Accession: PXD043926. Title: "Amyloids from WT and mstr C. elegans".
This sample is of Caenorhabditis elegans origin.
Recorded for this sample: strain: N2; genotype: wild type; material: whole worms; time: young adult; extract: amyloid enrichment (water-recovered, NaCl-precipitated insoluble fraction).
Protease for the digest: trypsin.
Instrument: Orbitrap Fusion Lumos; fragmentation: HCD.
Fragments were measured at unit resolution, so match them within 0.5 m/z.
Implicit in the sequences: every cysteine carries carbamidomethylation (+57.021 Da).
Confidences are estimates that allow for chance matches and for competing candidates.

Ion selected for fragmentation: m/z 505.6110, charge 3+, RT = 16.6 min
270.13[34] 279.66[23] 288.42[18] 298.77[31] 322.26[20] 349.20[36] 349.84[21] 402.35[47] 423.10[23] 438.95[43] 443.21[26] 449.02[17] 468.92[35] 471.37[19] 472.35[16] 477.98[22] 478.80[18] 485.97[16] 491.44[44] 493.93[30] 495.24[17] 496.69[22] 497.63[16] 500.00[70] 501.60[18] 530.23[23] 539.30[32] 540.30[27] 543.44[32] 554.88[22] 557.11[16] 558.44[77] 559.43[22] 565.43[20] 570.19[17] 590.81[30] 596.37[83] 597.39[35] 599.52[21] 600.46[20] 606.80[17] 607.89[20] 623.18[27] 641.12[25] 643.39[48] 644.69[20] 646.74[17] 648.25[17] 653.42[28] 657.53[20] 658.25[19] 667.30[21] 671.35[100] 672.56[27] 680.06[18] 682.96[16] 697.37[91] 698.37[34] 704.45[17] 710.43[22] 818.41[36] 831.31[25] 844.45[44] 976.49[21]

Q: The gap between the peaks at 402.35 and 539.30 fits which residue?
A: Difference 136.95, in line with histidine (H) (residue mass 137.06).

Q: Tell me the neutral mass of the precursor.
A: Neutral mass: 1513.811 Da; formula: (m/z − 1.00728) × 3.

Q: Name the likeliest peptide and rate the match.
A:
#1 IRSNSLFTGHNLR - confident

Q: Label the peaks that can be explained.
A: 671.35 b6, 697.37 y6, 596.37 y5, 558.44 b5, 500.00 precursor-H2O^3+, 402.35 y3, 844.45 y7, 349.20 y6^2+ or y9^3+, 818.41 b7, 597.39 y5 iso1, 698.37 y6 iso1, 539.30 y4, 298.77 y5^2+, 279.66 b5^2+, 559.43 b5 iso1, 976.49 b9

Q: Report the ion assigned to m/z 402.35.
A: The signal at m/z 402.35 is annotated y3: the last 3 residues (NLR), charge 1+.